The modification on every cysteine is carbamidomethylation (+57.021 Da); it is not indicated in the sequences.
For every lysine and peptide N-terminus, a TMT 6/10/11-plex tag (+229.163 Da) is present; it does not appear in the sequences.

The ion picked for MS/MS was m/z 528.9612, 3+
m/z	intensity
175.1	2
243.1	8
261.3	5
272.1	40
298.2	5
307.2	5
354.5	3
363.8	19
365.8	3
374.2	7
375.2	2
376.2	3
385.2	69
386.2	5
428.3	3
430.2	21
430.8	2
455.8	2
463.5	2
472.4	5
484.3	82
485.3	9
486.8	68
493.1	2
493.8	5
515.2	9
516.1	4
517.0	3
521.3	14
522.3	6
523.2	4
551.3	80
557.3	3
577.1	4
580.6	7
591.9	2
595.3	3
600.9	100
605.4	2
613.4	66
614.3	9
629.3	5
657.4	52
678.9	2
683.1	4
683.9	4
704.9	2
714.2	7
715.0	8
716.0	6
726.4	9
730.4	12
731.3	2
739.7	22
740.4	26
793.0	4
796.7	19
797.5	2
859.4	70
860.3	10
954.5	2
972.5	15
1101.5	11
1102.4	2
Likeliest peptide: LEEEELEVLPR (0.99)
Modified residues: only the fixed ones | Formula: C67[13C]4H118N15[15N]O24 | Calculated mass: 1583.8609 Da | Explained intensity: 78% | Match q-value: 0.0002 | Stretches of unproven order: L1-E2
Assignments: 175.1 (y(1)) | 272.1 (y(2)) | 385.2 (y(3)) | 484.3 (y(4)) | 613.4 (y(5)) | 307.2 (y(5)²⁺) | 726.4 (y(6)) | 363.8 (y(6)²⁺) | 428.3 (y(7)²⁺) | 557.3 (y(9)²⁺) | 730.4 (b(4)) | 859.4 (b(5)) | 430.2 (b(5)²⁺) | 972.5 (b(6)) | 486.8 (b(6)²⁺) | 1101.5 (b(7)) | 551.3 (b(7)²⁺) | 600.9 (b(8)²⁺) | 657.4 (b(9)²⁺) | 595.3 (y(5)-H2O) | 954.5 (b(6)-H2O) | 386.2 (y(3) iso1) | 485.3 (y(4) iso1) | 614.3 (y(5) iso1) | 731.3 (b(4) iso1) | 860.3 (b(5) iso1) | 1102.4 (b(7) iso1)

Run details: The sample under study is from Homo sapiens. Sample conditions: run type: fraction series; strain: Jurkat; material: cells; health: T-cell acute lymphoblastic leukemia cell line; time: 4 hours; tmt channels: vehicle (DMSO) x3, ALV1 1 µM, ALV2 1 µM; fraction: 4. Protein cleavage by trypsin. The peptide ions were fragmented by CID; the mass spectrometer was Orbitrap Fusion Lumos. Expect fragment mass errors of up to 0.5 m/z.